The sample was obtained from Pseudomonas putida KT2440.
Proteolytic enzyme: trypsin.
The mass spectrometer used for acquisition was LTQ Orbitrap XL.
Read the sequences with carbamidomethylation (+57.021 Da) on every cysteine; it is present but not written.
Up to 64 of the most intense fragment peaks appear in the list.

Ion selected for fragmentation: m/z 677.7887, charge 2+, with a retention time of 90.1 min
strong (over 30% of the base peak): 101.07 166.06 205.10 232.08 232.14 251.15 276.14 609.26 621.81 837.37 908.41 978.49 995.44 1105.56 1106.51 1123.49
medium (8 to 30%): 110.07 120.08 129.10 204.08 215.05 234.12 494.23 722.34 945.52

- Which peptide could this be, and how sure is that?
  ACQSADIDFDGR
Estimated probability: 99%

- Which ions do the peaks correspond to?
  imm Q (101.07), imm F (120.08), a2 (204.08), b2 (232.08), y2 (232.14), y4 (494.23), y5 (609.26), y6 (722.34), y7 (837.37), y8 (908.41), y9 (995.44), y10 (1123.49)

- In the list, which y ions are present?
  y2, y4, y5, y6, y7, y8, y9 and y10.

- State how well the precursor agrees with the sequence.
  The m/z calculates to 677.7882, so the error is +0.7 ppm.

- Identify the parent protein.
  Ribonuclease T (rnt, Q88NW8), residues 158 to 169.

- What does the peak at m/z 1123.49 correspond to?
  You are looking at y10 at m/z 1123.49, which corresponds to the last 10 residues (QSADIDFDGR), charge 1+.